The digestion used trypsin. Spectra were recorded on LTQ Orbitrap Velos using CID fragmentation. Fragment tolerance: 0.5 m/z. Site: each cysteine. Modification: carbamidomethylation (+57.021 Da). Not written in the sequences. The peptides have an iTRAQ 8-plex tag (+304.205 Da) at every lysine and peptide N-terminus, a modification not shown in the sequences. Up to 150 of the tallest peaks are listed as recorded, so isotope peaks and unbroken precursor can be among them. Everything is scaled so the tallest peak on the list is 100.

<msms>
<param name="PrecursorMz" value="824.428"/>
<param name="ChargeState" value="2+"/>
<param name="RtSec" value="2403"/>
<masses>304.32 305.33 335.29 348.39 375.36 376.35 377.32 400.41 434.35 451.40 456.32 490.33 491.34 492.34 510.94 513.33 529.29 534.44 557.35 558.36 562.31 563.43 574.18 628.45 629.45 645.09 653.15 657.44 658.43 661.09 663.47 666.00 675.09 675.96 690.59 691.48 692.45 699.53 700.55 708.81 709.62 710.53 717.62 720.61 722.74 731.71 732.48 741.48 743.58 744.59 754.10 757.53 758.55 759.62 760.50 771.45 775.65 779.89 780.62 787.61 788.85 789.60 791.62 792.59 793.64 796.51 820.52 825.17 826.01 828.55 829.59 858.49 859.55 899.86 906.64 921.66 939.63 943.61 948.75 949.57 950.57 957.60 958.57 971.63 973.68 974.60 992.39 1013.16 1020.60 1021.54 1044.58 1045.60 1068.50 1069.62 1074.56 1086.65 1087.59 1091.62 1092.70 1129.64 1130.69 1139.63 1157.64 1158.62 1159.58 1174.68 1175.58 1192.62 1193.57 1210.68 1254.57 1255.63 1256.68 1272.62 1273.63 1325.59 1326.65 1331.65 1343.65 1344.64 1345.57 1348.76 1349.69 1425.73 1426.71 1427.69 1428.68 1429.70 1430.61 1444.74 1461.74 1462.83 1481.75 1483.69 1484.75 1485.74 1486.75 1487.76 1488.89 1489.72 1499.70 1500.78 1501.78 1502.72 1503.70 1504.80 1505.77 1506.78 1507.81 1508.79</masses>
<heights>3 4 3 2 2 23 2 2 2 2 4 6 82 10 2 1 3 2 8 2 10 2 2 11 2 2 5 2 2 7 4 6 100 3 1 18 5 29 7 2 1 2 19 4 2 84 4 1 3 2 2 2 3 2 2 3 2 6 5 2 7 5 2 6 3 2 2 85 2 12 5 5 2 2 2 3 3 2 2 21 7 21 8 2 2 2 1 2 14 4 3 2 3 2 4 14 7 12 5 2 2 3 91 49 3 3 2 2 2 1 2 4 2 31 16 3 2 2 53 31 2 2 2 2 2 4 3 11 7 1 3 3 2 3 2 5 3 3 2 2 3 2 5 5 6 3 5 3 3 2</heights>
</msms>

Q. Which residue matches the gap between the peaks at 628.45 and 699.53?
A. The difference is 71.08, which corresponds to alanine (A), residue mass 71.04.

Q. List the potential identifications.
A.
* ADAEEEAATRIPA (99%)

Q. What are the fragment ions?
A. 348.39 is a1 | 376.35 is b1 | 377.32 is b1+i | 456.32 is y4 | 491.34 is b2 | 492.34 is b2+i | 557.35 is y5 | 558.36 is y5+i | 562.31 is b3 | 563.43 is b3+i | 628.45 is y6 | 629.45 is y6+i | 663.47 is a4 | 675.09 is b10^2 | 691.48 is b4 | 692.45 is b4+i | 699.53 is y7 | 700.55 is y7+i | 731.71 is b11^2 | 792.59 is a5 | 820.52 is b5 | 828.55 is y8 | 829.59 is y8+i | 939.63 is y9-H2O | 949.57 is b6 | 950.57 is b6+i | 957.60 is y9 | 958.57 is y9+i | 1020.60 is b7 | 1021.54 is b7+i | 1086.65 is y10 | 1087.59 is y10+i | 1091.62 is b8 | 1092.70 is b8+i | 1139.63 is y11-H2O | 1157.64 is y11 | 1158.62 is y11+i | 1174.68 is b9-H2O | 1175.58 is b9-H2O+i | 1192.62 is b9 | 1193.57 is b9+i | 1255.63 is y12-NH3 | 1256.68 is y12-NH3+i | 1272.62 is y12 | 1273.63 is y12+i | 1348.76 is b10 | 1349.69 is b10+i | 1461.74 is b11 | 1462.83 is b11+i